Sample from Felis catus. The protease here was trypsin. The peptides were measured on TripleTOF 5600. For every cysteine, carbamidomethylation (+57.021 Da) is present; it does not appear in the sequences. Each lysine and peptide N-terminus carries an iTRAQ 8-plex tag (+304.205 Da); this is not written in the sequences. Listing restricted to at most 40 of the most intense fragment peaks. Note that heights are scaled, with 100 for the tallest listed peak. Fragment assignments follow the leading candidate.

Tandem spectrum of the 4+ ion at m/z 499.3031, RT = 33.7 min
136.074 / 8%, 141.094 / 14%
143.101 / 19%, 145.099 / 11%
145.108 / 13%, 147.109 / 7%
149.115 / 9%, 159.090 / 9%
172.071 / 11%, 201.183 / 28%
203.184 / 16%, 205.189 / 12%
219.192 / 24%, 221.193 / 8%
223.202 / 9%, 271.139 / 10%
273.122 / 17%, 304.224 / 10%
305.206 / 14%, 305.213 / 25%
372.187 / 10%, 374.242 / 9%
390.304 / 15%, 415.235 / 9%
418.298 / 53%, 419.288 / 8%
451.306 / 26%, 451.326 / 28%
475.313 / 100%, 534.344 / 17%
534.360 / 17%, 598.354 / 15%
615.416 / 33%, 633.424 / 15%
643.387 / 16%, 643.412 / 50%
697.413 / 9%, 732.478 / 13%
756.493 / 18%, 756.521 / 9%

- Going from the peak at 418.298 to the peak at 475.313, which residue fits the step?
  A residue mass of 57.021, that of glycine (G), matches the observed gap of 57.015.

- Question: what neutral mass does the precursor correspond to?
  It comes to 1993.183 Da, via (m/z − 1.00728) × 4.

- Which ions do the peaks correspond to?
  451.326 is y1 +K; 598.354 is y2 +M[Oxidation]; 697.413 is y3 +V; 418.298 is b1 +L; 475.313 is b2 +G; 643.412 is b4 +PA; 756.493 is b5 +L; 534.360 is y2-CH4SO; 633.424 is y3-CH4SO; 390.304 is a1; 615.416 is a4; 271.139 is GNV internal; 273.122 is TGN internal; 372.187 is TGNV internal; 305.213 is whole tag

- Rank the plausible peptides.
  - LGPALATGNVVVM[Oxidation]K - 0.99

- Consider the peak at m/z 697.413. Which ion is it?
  m/z 697.413: y3, the last 3 residues (VMK), charge 1+.